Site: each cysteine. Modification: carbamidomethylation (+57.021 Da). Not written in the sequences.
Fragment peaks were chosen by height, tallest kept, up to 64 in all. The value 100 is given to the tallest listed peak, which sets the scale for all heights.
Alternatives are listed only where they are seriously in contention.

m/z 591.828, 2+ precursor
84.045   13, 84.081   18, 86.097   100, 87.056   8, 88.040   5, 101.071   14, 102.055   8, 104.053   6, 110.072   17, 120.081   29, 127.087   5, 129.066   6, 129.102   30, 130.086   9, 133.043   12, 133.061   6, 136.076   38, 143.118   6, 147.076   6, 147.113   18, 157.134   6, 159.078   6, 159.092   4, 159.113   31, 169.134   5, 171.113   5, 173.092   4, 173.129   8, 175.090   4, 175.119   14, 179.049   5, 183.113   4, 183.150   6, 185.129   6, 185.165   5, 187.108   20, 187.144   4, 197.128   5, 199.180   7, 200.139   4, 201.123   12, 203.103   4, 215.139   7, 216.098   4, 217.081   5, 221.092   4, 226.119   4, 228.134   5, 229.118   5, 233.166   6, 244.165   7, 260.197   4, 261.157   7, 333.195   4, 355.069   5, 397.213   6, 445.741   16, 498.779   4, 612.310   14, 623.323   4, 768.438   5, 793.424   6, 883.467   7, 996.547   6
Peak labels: 86.097: immonium L/I, 159.113: a2, 129.102: y1-H2O, 187.108: b2, 84.081: immonium K-NH3, 147.113: y1, 110.072: immonium H, 130.086: y1-NH3, 87.056: immonium N, 883.467: y8, 261.157: y2, 996.547: y9, 397.213: b4-H2O, 768.438: y7, 88.040: immonium D, 498.779: y9++
Proposed peptides:
1. SVLDSGHLLNK, probability 99%
Modified residues: none
Formula: C51H87N15O17
Theoretical neutral mass: 1181.6404 Da
Matched intensity: 45%
Bond coverage: 5 of 10
Protein match: 4-alpha-glucanotransferase (GL50803_008978, A0A644F3Y1)
Protein positions: 161-171
Taxon: Giardia intestinalis
Measured neutral mass: 1181.641 Da
Residues the ladder does not order: S1-V2, S5-L9

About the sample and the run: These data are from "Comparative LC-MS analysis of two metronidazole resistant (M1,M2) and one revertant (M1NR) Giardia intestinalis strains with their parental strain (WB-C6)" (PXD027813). Material from Giardia lamblia ATCC 50803 was analysed. Sample details: material: trophozoite cells; medium: TYI-S-33; strain: WB-C6; genotype: parental, metronidazole sensitive. Digest: trypsin. Instrument and fragmentation method: Q Exactive Plus, HCD.